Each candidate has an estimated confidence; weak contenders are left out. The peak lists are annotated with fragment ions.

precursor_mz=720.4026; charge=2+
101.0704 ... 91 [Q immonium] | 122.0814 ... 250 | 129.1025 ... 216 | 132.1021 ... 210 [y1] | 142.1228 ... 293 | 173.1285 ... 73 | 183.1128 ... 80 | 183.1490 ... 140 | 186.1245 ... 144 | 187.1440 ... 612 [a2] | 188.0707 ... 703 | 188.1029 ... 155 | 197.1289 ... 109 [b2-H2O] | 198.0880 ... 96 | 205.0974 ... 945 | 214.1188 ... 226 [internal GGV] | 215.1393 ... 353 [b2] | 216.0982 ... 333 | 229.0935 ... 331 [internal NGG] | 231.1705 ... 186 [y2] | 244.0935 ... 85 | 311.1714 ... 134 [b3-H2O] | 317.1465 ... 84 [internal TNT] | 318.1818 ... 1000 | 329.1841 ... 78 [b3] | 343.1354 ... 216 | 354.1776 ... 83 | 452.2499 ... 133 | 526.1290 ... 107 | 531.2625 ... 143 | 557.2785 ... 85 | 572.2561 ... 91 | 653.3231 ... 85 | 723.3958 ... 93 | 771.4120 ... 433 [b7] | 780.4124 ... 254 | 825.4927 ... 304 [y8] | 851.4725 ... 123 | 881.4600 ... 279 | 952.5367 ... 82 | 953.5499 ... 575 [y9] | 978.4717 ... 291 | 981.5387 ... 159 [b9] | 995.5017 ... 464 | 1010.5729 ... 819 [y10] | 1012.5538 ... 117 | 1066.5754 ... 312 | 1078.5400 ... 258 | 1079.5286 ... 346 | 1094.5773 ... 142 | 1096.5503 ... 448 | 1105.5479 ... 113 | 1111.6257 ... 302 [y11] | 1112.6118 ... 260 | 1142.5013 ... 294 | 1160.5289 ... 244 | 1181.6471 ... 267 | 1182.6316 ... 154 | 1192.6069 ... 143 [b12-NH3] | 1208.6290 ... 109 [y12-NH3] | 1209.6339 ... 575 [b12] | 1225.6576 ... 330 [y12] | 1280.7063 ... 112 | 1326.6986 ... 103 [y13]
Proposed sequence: ITNTGQRPLNGGVL [firm]
Precursor mass error: +1.0 ppm
Explained intensity: 38%
Cleavages seen: 10 of 13
Precursor neutral mass: 1438.791 Da
Stretches of unproven order: P8-L9, N10-G12

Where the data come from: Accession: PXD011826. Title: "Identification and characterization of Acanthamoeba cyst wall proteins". Species sampled: Acanthamoeba castellanii str. Neff. Sample conditions: strain: Neff; material: purified mature cyst walls. Peptides were generated by digestion with chymotrypsin.